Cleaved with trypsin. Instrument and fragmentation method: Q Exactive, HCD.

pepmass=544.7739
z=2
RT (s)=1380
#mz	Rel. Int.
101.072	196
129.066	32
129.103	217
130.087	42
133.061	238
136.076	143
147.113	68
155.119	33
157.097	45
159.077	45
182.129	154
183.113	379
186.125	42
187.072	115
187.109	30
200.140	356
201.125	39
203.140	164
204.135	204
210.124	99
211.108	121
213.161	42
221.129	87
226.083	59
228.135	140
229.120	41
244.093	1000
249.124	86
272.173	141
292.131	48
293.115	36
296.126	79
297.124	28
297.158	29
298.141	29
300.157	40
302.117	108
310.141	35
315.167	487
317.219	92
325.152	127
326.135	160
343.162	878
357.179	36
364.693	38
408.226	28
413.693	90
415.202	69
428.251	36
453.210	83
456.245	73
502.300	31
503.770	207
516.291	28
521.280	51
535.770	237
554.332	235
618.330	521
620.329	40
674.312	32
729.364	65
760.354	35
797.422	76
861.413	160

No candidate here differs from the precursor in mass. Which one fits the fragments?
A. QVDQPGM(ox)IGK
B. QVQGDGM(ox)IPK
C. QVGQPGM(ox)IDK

The answer is A, QVDQPGM(ox)IGK.

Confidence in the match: 0.99
Fragment matches: 101.072 a1; 129.103 y1-H2O; 130.087 y1-NH3; 147.113 y1; 186.125 y2-H2O; 187.109 y2-NH3; 200.140 a2; 204.135 y2; 210.124 b2-H2O; 211.108 b2-NH3; 228.135 b2; 244.093 DQ internal; 302.117 PGM(ox) internal; 315.167 a3; 317.219 y3; 325.152 b3-H2O; 326.135 b3-NH3; 343.162 b3; 415.202 PGM(ox)I internal; 453.210 b4-H2O; 521.280 y5; 535.770 prec-H2O^2; 554.332 y6-CH4SO; 618.330 y6; 729.364 y7-NH3; 797.422 y8-CH4SO; 861.413 y8